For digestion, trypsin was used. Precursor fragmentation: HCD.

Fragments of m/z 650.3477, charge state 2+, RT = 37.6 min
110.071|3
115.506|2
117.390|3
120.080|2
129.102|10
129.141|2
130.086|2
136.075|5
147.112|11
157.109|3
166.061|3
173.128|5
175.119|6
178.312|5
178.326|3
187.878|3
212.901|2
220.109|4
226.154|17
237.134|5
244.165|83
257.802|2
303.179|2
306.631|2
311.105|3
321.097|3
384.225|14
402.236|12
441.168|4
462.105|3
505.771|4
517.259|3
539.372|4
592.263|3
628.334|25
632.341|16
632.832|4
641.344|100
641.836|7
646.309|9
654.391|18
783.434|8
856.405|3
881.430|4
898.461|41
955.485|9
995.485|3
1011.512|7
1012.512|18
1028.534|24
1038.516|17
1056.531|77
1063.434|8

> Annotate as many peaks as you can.
147.112 = y1 +K, 244.165 = y2 +P, 402.236 = y4 +GT, 517.259 = y5 +D, 646.309 = y6 +E, 539.372 = b5, 654.391 = b6 +D, 783.434 = b7 +E, 898.461 = b8 +D, 955.485 = b9 +G, 1056.531 = b10 +T, 129.102 = y1-H2O, 130.086 = y1-NH3, 226.154 = y2-H2O, 384.225 = y4-H2O, 856.405 = y8-H2O, 881.430 = b8-NH3, 1038.516 = b10-H2O, 1028.534 = a10, 641.344 = parent-H2O++, 641.836 = parent-NH3++

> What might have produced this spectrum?
RVGLLDEDGTPK
Reliability: firm

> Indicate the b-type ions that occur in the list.
b5, b6, b7, b8, b9 and b10.

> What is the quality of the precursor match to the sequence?
Error in ppm: -1.7 (calculated m/z 650.3488).

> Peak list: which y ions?
y1, y2, y4, y5 and y6.